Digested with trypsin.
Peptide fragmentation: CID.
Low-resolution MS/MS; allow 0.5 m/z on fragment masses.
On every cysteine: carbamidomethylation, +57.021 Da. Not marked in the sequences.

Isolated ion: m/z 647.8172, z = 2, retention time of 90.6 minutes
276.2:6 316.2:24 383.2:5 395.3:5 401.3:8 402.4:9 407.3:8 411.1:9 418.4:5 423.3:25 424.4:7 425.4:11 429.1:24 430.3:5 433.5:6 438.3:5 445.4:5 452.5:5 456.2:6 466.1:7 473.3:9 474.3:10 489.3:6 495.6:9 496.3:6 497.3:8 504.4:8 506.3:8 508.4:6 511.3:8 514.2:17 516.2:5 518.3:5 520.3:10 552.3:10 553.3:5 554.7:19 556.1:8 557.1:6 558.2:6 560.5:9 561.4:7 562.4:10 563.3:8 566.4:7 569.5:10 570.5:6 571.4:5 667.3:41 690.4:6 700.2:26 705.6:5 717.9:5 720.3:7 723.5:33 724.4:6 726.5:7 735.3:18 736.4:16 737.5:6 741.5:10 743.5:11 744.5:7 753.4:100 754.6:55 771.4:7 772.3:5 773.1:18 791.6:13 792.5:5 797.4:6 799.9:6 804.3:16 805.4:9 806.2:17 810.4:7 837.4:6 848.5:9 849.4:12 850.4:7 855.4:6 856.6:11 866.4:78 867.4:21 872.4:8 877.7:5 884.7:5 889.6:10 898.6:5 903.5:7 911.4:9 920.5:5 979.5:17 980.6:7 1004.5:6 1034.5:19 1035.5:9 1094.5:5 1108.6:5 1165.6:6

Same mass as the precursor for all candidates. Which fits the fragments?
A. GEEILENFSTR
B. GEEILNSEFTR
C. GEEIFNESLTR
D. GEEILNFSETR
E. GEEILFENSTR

Pick B, GEEILNSEFTR. Matched b and y ions by option: 9 for A, 13 for B, 9 for C, 9 for D and 9 for E.

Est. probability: 0.99
Matched peaks: y2 at 276.2, y3 at 423.3, y4 at 552.3, y6 at 753.4, y7 at 866.4, y8 at 979.5, y9 at 1108.6, y9²⁺ at 554.7, b3 at 316.2, b4 at 429.1, b7 at 743.5, b8 at 872.4, y6-H2O at 735.3, y7-H2O at 848.5, y7-NH3 at 849.4, b4-H2O at 411.1, b8-NH3 at 855.4, a4 at 401.3, y3 13C at 424.4, b4 13C at 430.3, y6 13C at 754.6, y7-NH3 13C at 850.4, y7 13C at 867.4, y8 13C at 980.6